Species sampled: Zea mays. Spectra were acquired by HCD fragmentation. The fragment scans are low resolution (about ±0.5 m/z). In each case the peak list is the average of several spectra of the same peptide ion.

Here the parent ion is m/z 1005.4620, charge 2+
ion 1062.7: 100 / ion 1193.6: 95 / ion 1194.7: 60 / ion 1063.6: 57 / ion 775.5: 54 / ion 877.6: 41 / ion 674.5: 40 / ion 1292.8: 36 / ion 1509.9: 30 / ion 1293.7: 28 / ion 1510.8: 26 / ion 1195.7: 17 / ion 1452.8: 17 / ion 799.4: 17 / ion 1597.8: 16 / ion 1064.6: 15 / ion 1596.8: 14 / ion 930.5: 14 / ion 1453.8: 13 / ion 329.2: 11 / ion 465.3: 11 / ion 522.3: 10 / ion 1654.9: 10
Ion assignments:
674.5 y6+
775.5 y7+ +T
1062.7 y9+ +WT
1193.6 y10+ +M
1292.8 y11+ +V
1452.8 y12+ +C(cam)
1509.9 y13+ +G
1596.8 y14+ +S
799.4 b11-H2O+
930.5 b12-H2O+
329.2 a6+
1063.6 y9+ isotope
1194.7 y10+ isotope
1293.7 y11+ isotope
1453.8 y12+ isotope
1510.8 y13+ isotope
1597.8 y14+ isotope
Rank 1: GGGAGGGSGC(cam)VMWTTGLTDLR (0.90)
PTMs: carbamidomethylation on C10 | Chemical formula: C82H132N26O29S2 | Explained intensity: 86% | Order not shown by the fragments: G1-G7, W13-T14, G16-R21